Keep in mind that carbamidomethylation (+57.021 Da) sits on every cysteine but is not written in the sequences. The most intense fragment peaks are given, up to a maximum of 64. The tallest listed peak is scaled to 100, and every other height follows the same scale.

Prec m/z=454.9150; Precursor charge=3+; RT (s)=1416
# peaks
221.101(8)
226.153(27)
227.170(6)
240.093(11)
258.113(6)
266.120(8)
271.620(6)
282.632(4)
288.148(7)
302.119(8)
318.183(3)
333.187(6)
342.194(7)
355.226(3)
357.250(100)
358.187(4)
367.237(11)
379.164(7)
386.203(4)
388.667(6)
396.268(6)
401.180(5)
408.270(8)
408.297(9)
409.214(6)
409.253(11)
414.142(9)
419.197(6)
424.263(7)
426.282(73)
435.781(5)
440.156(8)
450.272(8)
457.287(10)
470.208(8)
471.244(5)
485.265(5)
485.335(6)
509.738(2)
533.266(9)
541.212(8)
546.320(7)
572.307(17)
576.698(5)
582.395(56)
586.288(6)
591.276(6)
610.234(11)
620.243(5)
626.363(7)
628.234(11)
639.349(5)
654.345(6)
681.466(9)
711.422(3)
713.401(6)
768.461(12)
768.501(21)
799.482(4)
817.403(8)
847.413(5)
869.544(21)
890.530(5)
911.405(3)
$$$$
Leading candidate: STSSMTSVPKPLK (highly likely)
Mods: none; Calculated mass: 1361.7225 Da; Precursor neutral mass: 1361.723 Da; Peptide ends: one end was not made by the enzyme; Order not fixed by the main ion series: S1-M5, P9-K10, P11-K13
Ions assigned: 357.250 (y3), 582.395 (y5), 681.466 (y6), 768.501 (y7), 869.544 (y8), 419.197 (internal-MTSV)

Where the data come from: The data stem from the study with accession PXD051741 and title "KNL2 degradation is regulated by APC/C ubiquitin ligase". The specimen is from Arabidopsis thaliana. Protease used: trypsin. Instrument used: maXis.